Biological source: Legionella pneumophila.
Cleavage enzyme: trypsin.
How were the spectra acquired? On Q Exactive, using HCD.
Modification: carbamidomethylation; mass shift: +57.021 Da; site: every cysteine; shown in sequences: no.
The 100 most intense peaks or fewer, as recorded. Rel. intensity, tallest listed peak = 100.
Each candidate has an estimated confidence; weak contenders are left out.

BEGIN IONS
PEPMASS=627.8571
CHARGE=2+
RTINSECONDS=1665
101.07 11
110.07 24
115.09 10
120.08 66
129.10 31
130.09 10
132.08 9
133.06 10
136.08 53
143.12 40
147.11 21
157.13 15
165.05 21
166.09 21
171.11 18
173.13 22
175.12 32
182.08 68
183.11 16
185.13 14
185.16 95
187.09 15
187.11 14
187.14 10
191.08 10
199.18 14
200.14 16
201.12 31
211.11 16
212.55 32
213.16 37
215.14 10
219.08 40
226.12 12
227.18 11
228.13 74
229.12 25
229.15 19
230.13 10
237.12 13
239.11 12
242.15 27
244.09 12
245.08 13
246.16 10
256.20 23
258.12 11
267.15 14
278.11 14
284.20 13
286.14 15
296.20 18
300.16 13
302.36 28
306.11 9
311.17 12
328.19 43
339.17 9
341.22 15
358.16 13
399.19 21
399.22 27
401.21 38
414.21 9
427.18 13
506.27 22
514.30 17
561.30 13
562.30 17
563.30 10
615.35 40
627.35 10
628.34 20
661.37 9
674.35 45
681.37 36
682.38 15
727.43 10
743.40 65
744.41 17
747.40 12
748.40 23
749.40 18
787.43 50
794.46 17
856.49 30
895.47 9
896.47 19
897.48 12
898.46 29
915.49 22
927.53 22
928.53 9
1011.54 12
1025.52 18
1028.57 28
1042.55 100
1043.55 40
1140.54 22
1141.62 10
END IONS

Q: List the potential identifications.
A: IVDALQTLPER 99%

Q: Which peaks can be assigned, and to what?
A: immonium Q 101.07; y1 175.12; a2 185.16; b2 213.16; int VDA 286.14; int DAL 300.16; b3 328.19; b4 399.22; y3 401.21; y4 514.30; y5 615.35; y6 743.40; y6 M+1 744.41; y7 856.49; y8 927.53; y8 M+1 928.53; y9 1042.55; y9 M+1 1043.55; y10 1141.62